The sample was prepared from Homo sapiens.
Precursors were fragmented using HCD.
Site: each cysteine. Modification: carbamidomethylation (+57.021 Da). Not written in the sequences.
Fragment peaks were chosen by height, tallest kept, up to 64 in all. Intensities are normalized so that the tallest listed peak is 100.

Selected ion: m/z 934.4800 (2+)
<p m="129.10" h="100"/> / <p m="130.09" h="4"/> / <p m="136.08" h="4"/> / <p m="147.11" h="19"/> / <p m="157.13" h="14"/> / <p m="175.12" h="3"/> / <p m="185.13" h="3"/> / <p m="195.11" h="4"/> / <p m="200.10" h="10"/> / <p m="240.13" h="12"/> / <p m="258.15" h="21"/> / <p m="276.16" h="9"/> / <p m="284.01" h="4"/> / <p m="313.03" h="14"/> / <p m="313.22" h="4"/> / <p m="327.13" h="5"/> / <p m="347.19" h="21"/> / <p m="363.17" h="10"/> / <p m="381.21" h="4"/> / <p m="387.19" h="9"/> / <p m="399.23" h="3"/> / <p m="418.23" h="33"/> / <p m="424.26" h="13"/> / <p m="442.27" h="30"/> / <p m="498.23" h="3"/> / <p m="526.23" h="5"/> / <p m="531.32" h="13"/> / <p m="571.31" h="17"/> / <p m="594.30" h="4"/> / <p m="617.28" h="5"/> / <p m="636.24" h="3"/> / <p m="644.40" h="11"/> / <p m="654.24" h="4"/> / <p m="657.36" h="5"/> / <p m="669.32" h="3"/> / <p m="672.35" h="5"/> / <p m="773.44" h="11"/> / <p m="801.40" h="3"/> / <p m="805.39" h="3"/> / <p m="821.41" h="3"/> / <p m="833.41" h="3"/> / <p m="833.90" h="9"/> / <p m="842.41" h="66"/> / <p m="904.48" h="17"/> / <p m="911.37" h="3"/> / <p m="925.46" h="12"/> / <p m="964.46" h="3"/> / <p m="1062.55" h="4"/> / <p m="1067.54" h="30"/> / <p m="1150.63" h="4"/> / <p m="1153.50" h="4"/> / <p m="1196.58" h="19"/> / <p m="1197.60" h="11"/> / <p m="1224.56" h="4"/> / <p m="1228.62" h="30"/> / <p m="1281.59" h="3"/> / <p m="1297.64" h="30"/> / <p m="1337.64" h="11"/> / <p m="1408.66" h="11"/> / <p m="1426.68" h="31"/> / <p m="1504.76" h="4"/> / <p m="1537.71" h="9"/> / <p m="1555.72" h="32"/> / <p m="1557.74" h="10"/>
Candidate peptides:
#1 AIKEETEYMELLAAEK (prob. 0.99)
Formula: C82H134N18O29S
Theoretical neutral mass: 1866.9285 Da
Protein match: Transmembrane and coiled-coil domain-containing protein 3 (TMCO3, Q6UWJ1)
Protein positions: 146-161
Protein's organism: Homo sapiens
Precursor neutral mass: 1866.945 Da
Order not fixed by the main ion series: A1-I2
Interpreted peaks: 129.10 y1-18 | 130.09 y1-17 | 136.08 immonium Y | 147.11 y1 | 157.13 a2 | 185.13 b2 | 258.15 y2-18 | 276.16 y2 | 313.22 b3 | 347.19 y3 | 387.19 internal-KEE | 418.23 y4 | 424.26 b4-18 | 442.27 b4 | 531.32 y5 | 571.31 b5 | 644.40 y6 | 669.32 b11^2 | 672.35 b6 | 773.44 y7 | 801.40 b7 | 833.41 y14-18^2 | 833.90 y14-17^2 | 842.41 y14^2 | 904.48 y8 | 925.46 prec-18^2 | 964.46 b8 | 1067.54 y9 | 1196.58 y10 | 1224.56 b10 | 1297.64 y11 | 1337.64 b11 | 1408.66 y12-18 | 1426.68 y12 | 1537.71 y13-18 | 1555.72 y13